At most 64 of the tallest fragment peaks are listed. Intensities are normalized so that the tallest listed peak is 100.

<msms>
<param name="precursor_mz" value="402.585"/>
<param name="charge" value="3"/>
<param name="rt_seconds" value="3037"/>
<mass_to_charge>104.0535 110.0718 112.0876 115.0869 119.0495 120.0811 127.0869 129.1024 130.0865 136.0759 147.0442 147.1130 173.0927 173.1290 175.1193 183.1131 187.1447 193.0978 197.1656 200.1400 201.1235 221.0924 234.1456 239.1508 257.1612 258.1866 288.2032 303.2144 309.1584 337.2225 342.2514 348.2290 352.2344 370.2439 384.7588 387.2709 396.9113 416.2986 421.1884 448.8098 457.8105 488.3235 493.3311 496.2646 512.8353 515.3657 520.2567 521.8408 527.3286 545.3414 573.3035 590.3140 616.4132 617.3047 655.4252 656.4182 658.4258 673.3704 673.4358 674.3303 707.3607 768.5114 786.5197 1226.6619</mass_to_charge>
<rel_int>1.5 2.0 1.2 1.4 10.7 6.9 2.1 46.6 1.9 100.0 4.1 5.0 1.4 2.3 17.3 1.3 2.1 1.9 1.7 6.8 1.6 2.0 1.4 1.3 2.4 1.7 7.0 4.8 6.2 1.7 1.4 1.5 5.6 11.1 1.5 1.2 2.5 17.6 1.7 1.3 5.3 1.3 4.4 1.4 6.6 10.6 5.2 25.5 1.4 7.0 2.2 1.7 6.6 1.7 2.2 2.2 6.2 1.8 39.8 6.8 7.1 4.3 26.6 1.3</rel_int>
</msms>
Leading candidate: YGAKLGTVIRK (confidence 0.99)
PTMs: none; Molecular formula: C55H96N16O14; Monoisotopic mass: 1204.7292 Da; Share of listed intensity explained: 75%; Backbone bonds with an ion: 10 of 10; Measured neutral mass: 1204.733 Da; Stretches of unproven order: none
Annotation: y1 147.1130, y2 303.2144, y3 416.2986, y4 515.3657, y4++ 258.1866, y5 616.4132, y6 673.4358, y6++ 337.2225, y7 786.5197, y8++ 457.8105, y9++ 493.3311, y10++ 521.8408, y10+++ 348.2290, b2 221.0924, y1-H2O 129.1024, y1-NH3 130.0865, y3-NH3++ 200.1400, y6-H2O 655.4252, y7-H2O 768.5114, y7-H2O++ 384.7588, y8-H2O++ 448.8098, y10-H2O++ 512.8353, b6-NH3 573.3035, b7-H2O 673.3704, a2 193.0978, prec-NH3+++ 396.9113, internal TV-CO 173.1290, internal TV-H2O 183.1131, internal TV 201.1235, internal GAK 257.1612, internal GAKL 370.2439, immonium R-NH3 112.0876, immonium Y 136.0759

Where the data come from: Sampled organism(s): Homo sapiens. Sample conditions: material: stimulated saliva; extract: LysC and trypsin digest; method: nano-LC C18 reversed phase, Q Exactive HF, top12 DDA HCD. Digestion protease: trypsin. Which fragmentation method? HCD.